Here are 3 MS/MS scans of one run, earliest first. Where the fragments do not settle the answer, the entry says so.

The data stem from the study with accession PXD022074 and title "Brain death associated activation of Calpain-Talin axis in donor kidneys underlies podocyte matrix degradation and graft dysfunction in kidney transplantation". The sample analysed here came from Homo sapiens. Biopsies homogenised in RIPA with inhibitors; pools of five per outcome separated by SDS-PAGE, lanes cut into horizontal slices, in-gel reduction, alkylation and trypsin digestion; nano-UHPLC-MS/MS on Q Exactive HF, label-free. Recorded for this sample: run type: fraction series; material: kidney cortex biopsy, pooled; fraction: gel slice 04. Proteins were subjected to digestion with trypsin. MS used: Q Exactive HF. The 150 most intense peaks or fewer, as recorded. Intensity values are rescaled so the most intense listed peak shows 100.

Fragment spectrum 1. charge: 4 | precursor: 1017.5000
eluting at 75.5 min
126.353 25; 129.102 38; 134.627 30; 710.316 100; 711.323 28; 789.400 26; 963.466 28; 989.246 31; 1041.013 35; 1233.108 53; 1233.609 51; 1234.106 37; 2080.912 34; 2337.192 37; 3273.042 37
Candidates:
1. WKGENVATTEVADTVGLVDFVQEVNVYGVHVPDHEGR as its M+1 isotope (30%)
2. WKGEN[Deamidated]VATTEVADTVGLVDFVQEVNVYGVHVPDHEGR (30%)
Neutral mass: 4065.971 Da (M+1 peak)
Marked peaks (top candidate):
mz,ion
710.316,y6
789.400,y14(2+)
1041.013,y18(2+)
1233.108,y22(2+)
711.323,y6 M+1
1233.609,y22(2+) M+1
1234.106,y22(2+) M+2

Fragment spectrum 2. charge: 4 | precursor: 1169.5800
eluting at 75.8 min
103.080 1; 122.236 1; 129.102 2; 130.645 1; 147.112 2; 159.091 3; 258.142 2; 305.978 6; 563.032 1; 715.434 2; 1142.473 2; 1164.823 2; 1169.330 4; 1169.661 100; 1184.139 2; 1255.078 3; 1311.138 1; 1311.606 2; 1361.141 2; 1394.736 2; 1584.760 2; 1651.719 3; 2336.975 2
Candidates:
1. LVQYLREC[Carbamidomethyl]EDVMDWIN[Deamidated]DKEAIVTSEELGQDLEHVEVLQK as its M+1 isotope (50%)
2. LVQYLREC[Carbamidomethyl]EDVMDWINDKEAIVTSEELGQDLEHVEVLQK as its M+2 isotope (10%)
Neutral mass: 4674.291 Da (M+1 peak)
Marked peaks (top candidate):
mz,ion
147.112,y1
715.434,y6
1394.736,y12
1651.719,b13
1255.078,b20(2+)
1311.606,b21(2+)
1361.141,b22(2+)
129.102,y1-H2O
258.142,y2-NH3
1164.823,precursor-H2O(4+)
159.091,imm. W

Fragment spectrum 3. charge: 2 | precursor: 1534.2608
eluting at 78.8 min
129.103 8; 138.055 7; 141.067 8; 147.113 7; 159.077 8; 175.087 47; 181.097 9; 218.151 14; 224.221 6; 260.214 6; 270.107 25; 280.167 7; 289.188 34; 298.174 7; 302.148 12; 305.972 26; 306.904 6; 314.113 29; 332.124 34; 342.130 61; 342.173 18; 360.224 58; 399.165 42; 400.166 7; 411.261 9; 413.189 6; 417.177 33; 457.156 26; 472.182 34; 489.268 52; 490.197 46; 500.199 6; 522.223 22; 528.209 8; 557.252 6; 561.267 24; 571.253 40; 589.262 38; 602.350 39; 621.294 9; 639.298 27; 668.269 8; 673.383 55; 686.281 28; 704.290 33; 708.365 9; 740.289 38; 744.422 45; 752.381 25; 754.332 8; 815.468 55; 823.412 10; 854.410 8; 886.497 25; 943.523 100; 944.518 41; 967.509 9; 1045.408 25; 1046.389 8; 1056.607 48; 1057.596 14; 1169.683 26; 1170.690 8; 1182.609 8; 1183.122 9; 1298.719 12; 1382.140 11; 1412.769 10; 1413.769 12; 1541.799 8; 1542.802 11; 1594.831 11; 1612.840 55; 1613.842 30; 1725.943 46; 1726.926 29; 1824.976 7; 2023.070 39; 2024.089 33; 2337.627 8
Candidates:
1. GTEW[Oxidation]VDPEDPTVIAENELLGAAAAIEAAAK (75%)
Neutral mass: 3066.507 Da
Marked peaks:
mz,ion
147.113,y1
218.151,y2
289.188,y3
360.224,y4
489.268,y5
602.350,y6
673.383,y7
744.422,y8
815.468,y9
886.497,y10
943.523,y11
1056.607,y12
1169.683,y13
1298.719,y14
1412.769,y15
1541.799,y16
1612.840,y17
1725.943,y18
1824.976,y19
2023.070,y21
1182.609,y24(2+)
159.077,b2
490.197,b4
589.262,b5
704.290,b6
1045.408,b9
129.103,y1-H2O
1594.831,y17-H2O
141.067,b2-H2O
270.107,b3-H2O
472.182,b4-H2O
571.253,b5-H2O
686.281,b6-H2O
561.267,a5
280.167,PTV-H2O internal
298.174,PTV internal
302.148,W[Oxidation]V internal
314.113,EW[Oxidation]-H2O internal
332.124,EW[Oxidation] internal
342.130,DPE internal
411.261,PTVI internal
417.177,W[Oxidation]VD internal
457.156,DPED internal
639.298,PEDPTV internal
1170.690,y13 M+1
1413.769,y15 M+1
1542.802,y16 M+1
1613.842,y17 M+1
2024.089,y21 M+1